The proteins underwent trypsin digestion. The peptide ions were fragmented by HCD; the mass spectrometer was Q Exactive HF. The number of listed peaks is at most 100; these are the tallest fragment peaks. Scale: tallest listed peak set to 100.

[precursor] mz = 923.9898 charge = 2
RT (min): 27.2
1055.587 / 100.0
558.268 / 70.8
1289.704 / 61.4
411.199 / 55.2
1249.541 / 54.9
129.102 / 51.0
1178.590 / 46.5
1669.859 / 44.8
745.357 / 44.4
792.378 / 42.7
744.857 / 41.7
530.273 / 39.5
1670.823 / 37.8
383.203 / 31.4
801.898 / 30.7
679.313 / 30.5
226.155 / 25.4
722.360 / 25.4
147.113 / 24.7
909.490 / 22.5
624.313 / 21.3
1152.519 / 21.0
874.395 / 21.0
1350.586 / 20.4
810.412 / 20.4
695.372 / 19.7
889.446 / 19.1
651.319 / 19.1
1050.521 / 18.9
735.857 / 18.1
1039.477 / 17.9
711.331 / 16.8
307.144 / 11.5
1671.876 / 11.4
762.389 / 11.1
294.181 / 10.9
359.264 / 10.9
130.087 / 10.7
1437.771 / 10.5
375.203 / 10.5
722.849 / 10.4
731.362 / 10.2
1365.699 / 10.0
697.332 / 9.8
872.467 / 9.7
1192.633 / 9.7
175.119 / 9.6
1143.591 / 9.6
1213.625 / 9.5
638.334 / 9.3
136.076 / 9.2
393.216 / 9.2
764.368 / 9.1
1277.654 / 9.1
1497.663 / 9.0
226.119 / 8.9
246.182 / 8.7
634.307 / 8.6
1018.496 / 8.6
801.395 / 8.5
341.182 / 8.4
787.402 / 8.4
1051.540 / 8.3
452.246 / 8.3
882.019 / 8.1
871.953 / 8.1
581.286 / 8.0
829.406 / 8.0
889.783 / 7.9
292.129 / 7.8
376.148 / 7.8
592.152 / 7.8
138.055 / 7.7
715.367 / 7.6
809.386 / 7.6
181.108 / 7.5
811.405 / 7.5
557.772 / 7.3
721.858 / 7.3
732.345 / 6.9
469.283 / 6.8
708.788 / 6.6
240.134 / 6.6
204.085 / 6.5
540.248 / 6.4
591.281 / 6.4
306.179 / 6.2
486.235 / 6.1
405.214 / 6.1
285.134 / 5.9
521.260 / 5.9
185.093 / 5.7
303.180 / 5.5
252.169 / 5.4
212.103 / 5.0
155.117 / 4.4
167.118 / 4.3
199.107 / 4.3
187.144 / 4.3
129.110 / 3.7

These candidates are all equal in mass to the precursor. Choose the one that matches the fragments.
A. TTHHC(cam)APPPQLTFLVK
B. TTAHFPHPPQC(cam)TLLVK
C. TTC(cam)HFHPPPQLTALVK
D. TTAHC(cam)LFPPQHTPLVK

Answer: B

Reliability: 99%
Fragment matches:
y1-H2O	129.102
y1-NH3	130.087
y1	147.113
b2-H2O	185.093
y2	246.182
y3	359.264
a4	383.203
b4	411.199
a5	530.273
b5-H2O	540.248
b10^2+	557.772
b5	558.268
b12-H2O^2+	679.313
PPQC(cam)TL internal	697.332
b13-H2O^2+	735.857
b13^2+	744.857
b13^2+ 13C	745.357
b7	792.378
b14^2+	801.395
b8	889.446
y9	1055.587
y10	1192.633
y11	1289.704